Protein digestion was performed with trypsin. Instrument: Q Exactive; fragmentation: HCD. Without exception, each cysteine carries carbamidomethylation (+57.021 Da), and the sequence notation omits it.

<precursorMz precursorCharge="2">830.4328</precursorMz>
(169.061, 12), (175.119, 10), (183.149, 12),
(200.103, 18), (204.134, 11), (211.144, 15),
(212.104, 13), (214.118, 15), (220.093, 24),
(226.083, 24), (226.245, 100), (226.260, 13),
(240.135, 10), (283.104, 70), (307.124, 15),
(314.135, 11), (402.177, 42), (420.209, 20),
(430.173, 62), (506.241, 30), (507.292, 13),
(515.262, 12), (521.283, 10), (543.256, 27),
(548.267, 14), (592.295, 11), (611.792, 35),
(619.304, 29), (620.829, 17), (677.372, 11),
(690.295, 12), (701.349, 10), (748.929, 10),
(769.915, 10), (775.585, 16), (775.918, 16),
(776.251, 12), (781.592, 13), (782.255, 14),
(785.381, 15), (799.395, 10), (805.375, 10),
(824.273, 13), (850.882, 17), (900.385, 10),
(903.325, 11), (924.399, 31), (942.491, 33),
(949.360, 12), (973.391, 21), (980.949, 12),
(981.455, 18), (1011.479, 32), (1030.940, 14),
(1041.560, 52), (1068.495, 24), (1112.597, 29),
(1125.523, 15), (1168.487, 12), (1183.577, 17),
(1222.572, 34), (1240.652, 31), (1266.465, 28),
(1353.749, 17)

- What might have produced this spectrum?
  KEDNLTQLVAQLSSN, 0.99

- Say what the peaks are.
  {"y(2) +SN": 220.09, "y(3) +S": 307.12, "y(4) +L": 420.21, "y(5) +Q": 548.27, "y(6) +A": 619.30, "b(6)": 701.35, "b(8) +QL": 942.49, "b(9) +V": 1041.56, "b(9)^2": 521.28, "b(10) +A": 1112.60, "b(11) +Q": 1240.65, "b(11)^2": 620.83, "b(12) +L": 1353.75, "b(12)^2": 677.37, "b(2)-H2O": 240.14}

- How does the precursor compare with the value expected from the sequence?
  Compared with the calculated m/z (830.4310), the error amounts to +2.1 ppm.

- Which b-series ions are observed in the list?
  b6, b8, b9, b10, b11 and b12.

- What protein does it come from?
  Aminopeptidase M1 (APM1, Q8VZH2), residues 865 to 879 (shared; other genes: 1).